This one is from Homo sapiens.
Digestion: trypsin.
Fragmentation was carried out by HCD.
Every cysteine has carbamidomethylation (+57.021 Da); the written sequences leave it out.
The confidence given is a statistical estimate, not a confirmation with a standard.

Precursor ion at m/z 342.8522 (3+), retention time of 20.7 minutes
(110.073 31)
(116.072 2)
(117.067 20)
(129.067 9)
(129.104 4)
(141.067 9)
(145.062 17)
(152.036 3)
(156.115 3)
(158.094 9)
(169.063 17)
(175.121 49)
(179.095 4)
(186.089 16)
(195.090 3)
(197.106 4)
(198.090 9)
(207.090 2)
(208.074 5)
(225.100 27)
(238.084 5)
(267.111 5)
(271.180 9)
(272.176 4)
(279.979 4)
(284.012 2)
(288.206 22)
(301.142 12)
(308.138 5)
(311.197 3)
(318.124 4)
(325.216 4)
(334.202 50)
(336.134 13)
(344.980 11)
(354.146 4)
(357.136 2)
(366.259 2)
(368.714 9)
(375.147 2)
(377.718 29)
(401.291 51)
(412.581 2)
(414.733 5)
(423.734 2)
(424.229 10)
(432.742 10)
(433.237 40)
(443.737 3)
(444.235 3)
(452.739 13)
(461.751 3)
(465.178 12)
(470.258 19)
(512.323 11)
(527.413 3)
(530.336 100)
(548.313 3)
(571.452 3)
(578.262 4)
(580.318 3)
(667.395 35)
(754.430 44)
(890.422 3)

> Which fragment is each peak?
immonium H 110.073
a2 117.067
b2 145.062
y1-NH3 158.094
y1 175.121
GQ internal 186.089
SH-CO internal 197.106
SH-H2O internal 207.090
SH internal 225.100
HE internal 267.111
y2-NH3 271.180
y2 288.206
y5²⁺ 334.202
SHE-H2O internal 336.134
SHE internal 354.146
y6-H2O²⁺ 368.714
y6²⁺ 377.718
y3 401.291
y7-H2O²⁺ 432.742
y7-NH3²⁺ 433.237
y8²⁺ 470.258
y4-H2O 512.323
y4 530.336
y5 667.395
y6 754.430

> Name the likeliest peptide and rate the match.
SGQSHELLR
Conf.: firm, 99%

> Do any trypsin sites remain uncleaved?
Missed cleavages: none.

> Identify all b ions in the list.
b2.

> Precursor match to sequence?
The theoretical m/z is 342.8491, which gives an error of +9.1 ppm.

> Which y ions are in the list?
y1, y2, y3, y4, y5, y6 and y8.